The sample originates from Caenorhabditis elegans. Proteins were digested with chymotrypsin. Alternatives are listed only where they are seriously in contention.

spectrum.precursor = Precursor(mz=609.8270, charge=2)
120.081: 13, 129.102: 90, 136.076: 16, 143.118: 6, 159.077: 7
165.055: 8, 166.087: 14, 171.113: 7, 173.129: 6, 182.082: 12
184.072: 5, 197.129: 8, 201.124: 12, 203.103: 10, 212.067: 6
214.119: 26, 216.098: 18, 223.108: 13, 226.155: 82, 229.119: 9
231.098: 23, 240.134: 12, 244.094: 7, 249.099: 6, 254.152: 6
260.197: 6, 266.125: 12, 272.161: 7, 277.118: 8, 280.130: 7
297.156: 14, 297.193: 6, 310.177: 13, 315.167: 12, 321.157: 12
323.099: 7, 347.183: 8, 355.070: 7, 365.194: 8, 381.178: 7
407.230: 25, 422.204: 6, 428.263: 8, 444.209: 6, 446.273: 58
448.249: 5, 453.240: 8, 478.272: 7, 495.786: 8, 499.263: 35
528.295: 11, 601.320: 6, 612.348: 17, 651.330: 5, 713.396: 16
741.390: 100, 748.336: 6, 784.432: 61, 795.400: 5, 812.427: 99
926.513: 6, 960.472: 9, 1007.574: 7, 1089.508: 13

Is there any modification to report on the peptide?
None.

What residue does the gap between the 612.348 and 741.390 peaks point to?
Taking the difference yields 129.042, in agreement with glutamate (E), residue mass 129.043.

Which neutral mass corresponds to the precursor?
1217.639 Da, from (m/z − 1.00728) × 2.

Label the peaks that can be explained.
y1 182.082
y2 310.177
y3 407.230
y4 478.272
b5 499.263
b6 612.348
b7 741.390
b8 812.427
b8-NH3 795.400
a7 713.396
a8 784.432
precursor-NH3++ 601.320
internal GAD 244.094
internal APK 297.193
Imm-Y 136.076

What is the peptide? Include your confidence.
RVGADIEAPKY
Chance of being right: 0.99
Alternatives: none

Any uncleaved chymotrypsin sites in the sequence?
Count: 0.

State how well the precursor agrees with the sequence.
The deviation from the calculated m/z of 609.8275 is -0.8 ppm.

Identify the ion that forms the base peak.
m/z 741.390 is assigned as b7, that is, the first 7 residues (RVGADIE), charge 1+.

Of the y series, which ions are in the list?
y1, y2, y3 and y4.